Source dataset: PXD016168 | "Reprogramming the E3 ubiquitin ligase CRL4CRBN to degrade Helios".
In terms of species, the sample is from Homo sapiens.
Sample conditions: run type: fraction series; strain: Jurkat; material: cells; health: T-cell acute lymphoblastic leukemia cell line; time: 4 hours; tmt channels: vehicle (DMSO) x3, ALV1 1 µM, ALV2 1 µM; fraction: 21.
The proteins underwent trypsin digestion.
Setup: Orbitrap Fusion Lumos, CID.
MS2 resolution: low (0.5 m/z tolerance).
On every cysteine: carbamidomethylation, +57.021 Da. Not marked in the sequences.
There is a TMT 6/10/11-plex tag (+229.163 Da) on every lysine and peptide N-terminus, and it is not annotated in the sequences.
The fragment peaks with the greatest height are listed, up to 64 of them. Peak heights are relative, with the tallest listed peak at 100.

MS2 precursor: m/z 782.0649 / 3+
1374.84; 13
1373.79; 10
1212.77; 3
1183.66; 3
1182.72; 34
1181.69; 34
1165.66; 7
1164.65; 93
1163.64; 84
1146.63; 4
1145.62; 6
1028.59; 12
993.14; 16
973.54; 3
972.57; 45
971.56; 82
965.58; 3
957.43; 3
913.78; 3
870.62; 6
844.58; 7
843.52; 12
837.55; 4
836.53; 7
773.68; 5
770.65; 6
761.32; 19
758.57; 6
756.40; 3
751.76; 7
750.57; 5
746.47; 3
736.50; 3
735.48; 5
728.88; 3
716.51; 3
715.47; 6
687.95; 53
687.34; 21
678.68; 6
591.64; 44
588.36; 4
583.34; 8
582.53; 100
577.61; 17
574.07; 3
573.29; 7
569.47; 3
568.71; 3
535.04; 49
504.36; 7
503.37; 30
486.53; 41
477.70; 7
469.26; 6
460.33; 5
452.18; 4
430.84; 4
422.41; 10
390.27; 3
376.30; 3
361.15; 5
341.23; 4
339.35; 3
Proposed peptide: CLPDQQPIPTETFQVADR
Confidence: very strong, 99%
Modified residues: only the fixed ones | Precursor error: -0.1 ppm | Protein match: Semaphorin-7A (SEMA7A, O75326) | Residues: 366-383 | Measured neutral mass: 2343.173 Da
Peak assignments: 390.27 = b(1), 422.41 = b(5)^2+, 460.33 = y(4), 486.53 = b(6)^2+, 503.37 = b(2), 504.36 = b(2) 13C, 535.04 = b(7)^2+, 582.53 = y(10)^2+, 588.36 = y(5), 687.34 = y(12)^2+ or a(4), 715.47 = b(4), 716.51 = b(4) 13C, 735.48 = y(6), 836.53 = y(7), 837.55 = y(7) 13C, 843.52 = b(5), 844.58 = b(5) 13C, 965.58 = y(8), 971.56 = b(6), 972.57 = b(6) 13C, 1145.62 = y(10)-18, 1163.64 = y(10), 1164.65 = b(8)-17, 1165.66 = b(8)-17 13C, 1181.69 = b(8), 1373.79 = y(12)